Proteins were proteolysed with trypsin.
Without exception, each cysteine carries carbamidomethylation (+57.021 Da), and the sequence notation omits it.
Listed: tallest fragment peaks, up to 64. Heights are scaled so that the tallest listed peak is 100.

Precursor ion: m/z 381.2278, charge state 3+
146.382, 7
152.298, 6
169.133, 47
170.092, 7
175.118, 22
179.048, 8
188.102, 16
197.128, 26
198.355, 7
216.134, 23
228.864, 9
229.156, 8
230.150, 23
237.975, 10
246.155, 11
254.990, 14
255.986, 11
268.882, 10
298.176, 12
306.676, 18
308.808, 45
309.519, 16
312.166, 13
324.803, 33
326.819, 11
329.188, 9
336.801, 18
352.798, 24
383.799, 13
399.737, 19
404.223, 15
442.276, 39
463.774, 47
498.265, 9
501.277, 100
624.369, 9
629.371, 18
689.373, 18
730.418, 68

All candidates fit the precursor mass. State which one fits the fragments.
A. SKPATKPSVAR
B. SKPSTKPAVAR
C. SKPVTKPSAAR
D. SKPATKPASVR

Candidate C. A count of matched b and y ions gives 4 for A, 5 for B, 8 for C and 3 for D.

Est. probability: 99%
Peaks accounted for: internal PV-CO 169.133, y1 175.118, internal PV 197.128, b2 216.134, internal TK 230.150, y2 246.155, internal PVT 298.176, y6-NH3(2+) 306.676, y9(3+) 309.519, y4 404.223, y9(2+) 463.774, y5 501.277, b6-NH3 624.369, y6 629.371, y7 730.418